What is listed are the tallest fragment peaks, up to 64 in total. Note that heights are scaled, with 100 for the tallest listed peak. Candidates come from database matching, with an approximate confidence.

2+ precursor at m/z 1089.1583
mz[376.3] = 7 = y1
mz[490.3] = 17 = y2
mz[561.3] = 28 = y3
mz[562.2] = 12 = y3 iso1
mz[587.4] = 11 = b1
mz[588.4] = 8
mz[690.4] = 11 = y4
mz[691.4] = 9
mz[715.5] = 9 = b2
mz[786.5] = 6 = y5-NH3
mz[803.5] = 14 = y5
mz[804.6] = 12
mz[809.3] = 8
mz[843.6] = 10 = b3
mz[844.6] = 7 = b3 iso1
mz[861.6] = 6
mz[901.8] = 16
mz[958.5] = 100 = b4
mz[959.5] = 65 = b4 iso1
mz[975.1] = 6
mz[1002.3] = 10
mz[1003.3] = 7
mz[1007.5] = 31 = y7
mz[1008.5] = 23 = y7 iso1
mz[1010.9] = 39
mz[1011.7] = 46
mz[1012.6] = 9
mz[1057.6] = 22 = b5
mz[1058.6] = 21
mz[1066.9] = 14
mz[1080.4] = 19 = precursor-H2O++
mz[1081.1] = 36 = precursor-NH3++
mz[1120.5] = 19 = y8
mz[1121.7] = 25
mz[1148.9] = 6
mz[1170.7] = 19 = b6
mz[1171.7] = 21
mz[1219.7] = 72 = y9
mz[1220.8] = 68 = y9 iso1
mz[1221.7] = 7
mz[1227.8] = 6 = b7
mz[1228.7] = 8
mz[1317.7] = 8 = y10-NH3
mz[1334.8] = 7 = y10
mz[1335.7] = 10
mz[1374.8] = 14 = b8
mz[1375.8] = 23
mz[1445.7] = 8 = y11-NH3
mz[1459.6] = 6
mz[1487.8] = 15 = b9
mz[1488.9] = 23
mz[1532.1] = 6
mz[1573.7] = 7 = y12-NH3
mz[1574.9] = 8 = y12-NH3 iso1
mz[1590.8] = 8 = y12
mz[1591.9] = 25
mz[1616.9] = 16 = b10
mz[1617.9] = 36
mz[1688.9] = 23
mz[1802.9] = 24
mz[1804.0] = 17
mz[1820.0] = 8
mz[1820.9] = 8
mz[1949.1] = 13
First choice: (+229.16)-K(+229.16)QQDVLGFLEANK(+229.16) (0.99)
Modifications: a TMT 6/10/11-plex tag on the N-terminus, a TMT 6/10/11-plex tag on K1 and a TMT 6/10/11-plex tag on K13 | Elemental formula: C90[13C]12H168N21[15N]3O27 | Precursor error: +9.0 ppm | Bonds covered: 12 of 12 | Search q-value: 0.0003 | Protein: Adapter SH3BGRL (SH3BGRL, O75368) | Protein positions: 19-31 | Taxon: Homo sapiens | Observed mass: 2176.302 Da | Stretches of unproven order: none

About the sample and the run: Material from Homo sapiens was analysed. Recorded for this sample: material: formalin-fixed paraffin-embedded tumour tissue; clinical group: soft tissue sarcoma; mixed: 10 sarcoma patient samples plus pooled reference; fraction: high-pH fraction 04. Cleaved with trypsin. Spectra were recorded on Orbitrap Fusion Lumos using CID fragmentation. The fragment scans are low resolution (about ±0.5 m/z).